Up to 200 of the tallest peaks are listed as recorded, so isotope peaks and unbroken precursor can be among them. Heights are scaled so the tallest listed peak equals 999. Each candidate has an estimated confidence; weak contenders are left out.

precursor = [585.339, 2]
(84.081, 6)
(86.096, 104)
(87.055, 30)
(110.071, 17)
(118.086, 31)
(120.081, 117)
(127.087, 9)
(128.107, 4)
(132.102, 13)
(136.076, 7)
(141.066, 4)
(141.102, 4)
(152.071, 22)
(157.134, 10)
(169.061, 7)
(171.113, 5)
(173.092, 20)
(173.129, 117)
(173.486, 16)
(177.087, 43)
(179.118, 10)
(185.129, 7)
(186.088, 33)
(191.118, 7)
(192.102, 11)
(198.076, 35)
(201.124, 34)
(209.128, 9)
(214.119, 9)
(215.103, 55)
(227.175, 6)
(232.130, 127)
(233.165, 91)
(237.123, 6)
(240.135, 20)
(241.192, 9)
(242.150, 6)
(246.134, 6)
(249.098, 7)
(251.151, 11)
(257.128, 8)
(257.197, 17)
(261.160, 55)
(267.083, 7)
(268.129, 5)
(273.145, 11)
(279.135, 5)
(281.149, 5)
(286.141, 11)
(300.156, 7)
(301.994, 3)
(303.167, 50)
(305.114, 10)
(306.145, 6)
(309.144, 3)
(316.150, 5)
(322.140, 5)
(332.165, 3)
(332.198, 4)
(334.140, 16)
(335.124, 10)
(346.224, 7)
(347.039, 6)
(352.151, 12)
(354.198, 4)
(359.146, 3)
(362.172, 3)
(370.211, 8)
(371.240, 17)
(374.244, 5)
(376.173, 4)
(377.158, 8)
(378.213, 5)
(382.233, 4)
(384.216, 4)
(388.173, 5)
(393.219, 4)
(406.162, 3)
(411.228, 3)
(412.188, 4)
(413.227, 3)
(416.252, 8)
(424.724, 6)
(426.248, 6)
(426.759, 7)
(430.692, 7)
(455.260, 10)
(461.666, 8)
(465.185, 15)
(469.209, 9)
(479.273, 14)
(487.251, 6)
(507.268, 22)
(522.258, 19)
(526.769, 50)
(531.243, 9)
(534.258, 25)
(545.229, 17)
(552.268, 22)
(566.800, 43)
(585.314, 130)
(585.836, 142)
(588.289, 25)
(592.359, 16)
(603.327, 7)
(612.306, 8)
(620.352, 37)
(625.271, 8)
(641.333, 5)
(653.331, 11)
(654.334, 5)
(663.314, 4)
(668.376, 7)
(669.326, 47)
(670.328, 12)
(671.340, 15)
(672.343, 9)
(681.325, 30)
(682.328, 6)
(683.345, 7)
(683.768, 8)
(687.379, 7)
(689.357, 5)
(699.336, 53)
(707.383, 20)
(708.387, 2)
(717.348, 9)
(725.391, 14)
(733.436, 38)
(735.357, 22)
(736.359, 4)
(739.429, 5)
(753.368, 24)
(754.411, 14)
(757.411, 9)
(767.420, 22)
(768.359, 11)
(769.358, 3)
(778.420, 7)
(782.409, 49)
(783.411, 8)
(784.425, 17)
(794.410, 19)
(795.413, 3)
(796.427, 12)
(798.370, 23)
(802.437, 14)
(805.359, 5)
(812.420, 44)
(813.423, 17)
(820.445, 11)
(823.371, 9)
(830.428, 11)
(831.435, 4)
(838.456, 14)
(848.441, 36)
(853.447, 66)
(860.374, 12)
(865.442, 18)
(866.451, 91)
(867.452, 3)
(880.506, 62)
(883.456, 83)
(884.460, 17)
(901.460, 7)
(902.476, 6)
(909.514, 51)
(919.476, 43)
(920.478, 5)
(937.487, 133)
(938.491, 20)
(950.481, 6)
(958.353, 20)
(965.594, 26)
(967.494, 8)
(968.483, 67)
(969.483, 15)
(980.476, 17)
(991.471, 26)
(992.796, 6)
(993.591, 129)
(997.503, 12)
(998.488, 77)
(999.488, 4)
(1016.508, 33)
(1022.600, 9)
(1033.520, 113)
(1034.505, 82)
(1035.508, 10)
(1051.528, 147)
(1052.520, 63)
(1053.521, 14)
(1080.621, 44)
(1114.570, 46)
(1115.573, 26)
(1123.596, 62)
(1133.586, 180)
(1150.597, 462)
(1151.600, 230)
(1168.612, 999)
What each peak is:
- 86.096: imm L/I
- 110.071: imm H
- 120.081: imm F
- 177.087: y2
- 233.165: a2
- 261.160: b2
- 374.244: b3
- 384.216: b6^2+
- 455.260: y8^2+
- 668.376: y6
- 739.429: a6
- 767.420: b6
- 778.420: y7-H2O
- 796.427: y7
- 880.506: b7
- 909.514: y8
- 965.594: a8
- 993.591: b8
- 1022.600: y9
- 1080.621: b9
Possible sequences:
1. FLLQQHLISA	0.90
Modifications: none
Intensity explained: 13%
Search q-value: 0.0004

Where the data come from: The sample was obtained from Homo sapiens. Sample conditions: run type: fraction series; strain: SK-N-MC expressing HLA-A*02:01; material: cells; health: Ewing sarcoma; treatment: untreated; extract: HLA class I peptides (bb7.2 immunoprecipitation); fraction: 6. The peptides were measured without protease digestion. Mass spectrometer used: Orbitrap Fusion.